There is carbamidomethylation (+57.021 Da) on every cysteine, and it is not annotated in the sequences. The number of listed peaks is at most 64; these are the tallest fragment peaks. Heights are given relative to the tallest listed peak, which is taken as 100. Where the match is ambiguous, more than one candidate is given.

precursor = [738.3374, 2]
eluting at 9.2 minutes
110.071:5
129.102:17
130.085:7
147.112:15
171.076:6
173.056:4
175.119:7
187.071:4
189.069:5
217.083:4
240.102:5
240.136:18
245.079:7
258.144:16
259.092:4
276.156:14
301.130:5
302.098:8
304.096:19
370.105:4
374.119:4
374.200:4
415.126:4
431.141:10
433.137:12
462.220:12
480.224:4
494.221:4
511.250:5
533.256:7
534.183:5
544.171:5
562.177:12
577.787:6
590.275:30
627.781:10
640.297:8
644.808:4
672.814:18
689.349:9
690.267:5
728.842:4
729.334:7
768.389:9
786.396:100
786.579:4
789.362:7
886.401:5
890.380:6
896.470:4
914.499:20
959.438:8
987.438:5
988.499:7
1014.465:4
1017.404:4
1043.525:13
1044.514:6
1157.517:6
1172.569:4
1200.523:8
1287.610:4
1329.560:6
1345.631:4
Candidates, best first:
- MGDEEKPVGAGEEK (99%)
Elemental formula: C60H98N16O25S | Calculated monoisotopic mass: 1474.6610 Da | Explained intensity: 76% | Bond coverage: 12 of 13 | From protein: Threonine--tRNA ligase 1, cytoplasmic (TARS1, Q3ZBV8) | Location: 13-26 | Organism: Bos taurus | Precursor neutral mass: 1474.660 Da | Order taken from the database: G11-E12
Annotated peaks:
y1+ 147.112
y2+ 276.156
y4+ 462.220
y5+ 533.256
y6+ 590.275
y7+ 689.349
y8+ 786.396
y9+ 914.499
y10+ 1043.525
y11+ 1172.569
y12+ 1287.610
y13++ 672.814
b2+ 189.069
b3+ 304.096
b4+ 433.137
b5+ 562.177
b6+ 690.267
b8+ 886.401
b10+ 1014.465
b12+ 1200.523
b13+ 1329.560
y1-H2O+ 129.102
y1-NH3+ 130.085
y2-H2O+ 258.144
y8-H2O+ 768.389
y9-H2O+ 896.470
y11-H2O++ 577.787
b4-H2O+ 415.126
b5-H2O+ 544.171
a5+ 534.183
prec-H2O++ 729.334
int(GD) 173.056
int(GE) 187.071
int(DE-CO) 217.083
int(DE) 245.079
int(EE) 259.092
int(GDE) 302.098
int(DEE) 374.119
int(GDEE) 431.141
int(PVGAGE) 511.250

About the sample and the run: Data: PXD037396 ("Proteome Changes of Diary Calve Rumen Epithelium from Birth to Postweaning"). In terms of species, the sample is from Bos taurus. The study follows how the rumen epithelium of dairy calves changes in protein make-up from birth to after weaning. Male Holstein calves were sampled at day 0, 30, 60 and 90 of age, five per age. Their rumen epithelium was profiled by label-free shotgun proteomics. Sample details: strain: Holstein; material: rumen epithelium. The protease used was trypsin. Instrument: Q Exactive HF, HCD.